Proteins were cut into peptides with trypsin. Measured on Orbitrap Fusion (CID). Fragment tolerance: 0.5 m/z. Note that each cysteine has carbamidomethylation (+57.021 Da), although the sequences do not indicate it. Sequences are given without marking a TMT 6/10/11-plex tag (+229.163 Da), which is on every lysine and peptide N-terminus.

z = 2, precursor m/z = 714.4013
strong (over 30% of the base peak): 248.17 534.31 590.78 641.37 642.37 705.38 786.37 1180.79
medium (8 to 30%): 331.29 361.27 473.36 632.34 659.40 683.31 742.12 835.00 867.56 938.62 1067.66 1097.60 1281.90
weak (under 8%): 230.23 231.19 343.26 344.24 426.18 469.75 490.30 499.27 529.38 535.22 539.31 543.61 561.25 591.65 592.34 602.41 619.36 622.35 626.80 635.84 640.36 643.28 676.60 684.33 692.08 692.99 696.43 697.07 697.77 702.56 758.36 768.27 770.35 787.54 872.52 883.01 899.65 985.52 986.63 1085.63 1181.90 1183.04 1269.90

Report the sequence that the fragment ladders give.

The uncharged mass of the precursor at m/z 714.4013 (2+) is 1426.788 Da.

y ions read from the C-terminal end; the starting point is water plus a proton (19.018):
y2 248.17: +229.15 = a gap consistent with D + N, or Q + T
y3 361.27: +113.10 = L/I
y4 490.30: +129.03 = E
y5 561.25: +70.95 = A
y7 786.37: +225.12 = a gap consistent with P + Q
y8 899.65: +113.28 = L/I
y10 1097.60: +197.95 = a gap consistent with P + T, or V + V
From: last y ion; to: whole peptide (MH+); difference: 330.20 = T with the terminal +229.16

b ladder as read from the N-terminus, with a proton (1.007) as the base:
b1 331.29: +330.28 = T with the terminal +229.16
b3 529.38: +198.09 = a gap consistent with P + T, or V + V
b(n) 867.56: +338.18 = an unassigned stretch
b(n) 938.62: +71.06 = A
b(n) 1067.66: +129.04 = E
b(n) 1180.79: +113.13 = L/I
b(n) 1281.90: +101.11 = T
What remains between the final b ion and the whole peptide (MH+, less water)? 127.88 = Q

Combined: T<198.09>L<225.12>AELTQ. These steps give only the mass of each gap. I and L are not distinguished.

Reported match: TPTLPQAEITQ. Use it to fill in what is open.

198.09: PT, 198.100 by calculation
225.12: PQ, 225.111 by calculation
Total: 1426.787 Da calculated, 1426.788 Da from the precursor.

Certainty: firm
Annotation: 1180.79: b9, 786.37: y7, 705.38: precursor-H2O²⁺, 248.17: y2, 1067.66: b8, 1281.90: b10, 1097.60: y10, 473.36: y4-NH3, 331.29: b1, 938.62: b7, 361.27: y3, 867.56: b6, 1181.90: b9 M+1, 230.23: y2-H2O, 899.65: y8, 529.38: b3, 561.25: y5, 490.30: y4, 787.54: y7 M+1, 343.26: y3-H2O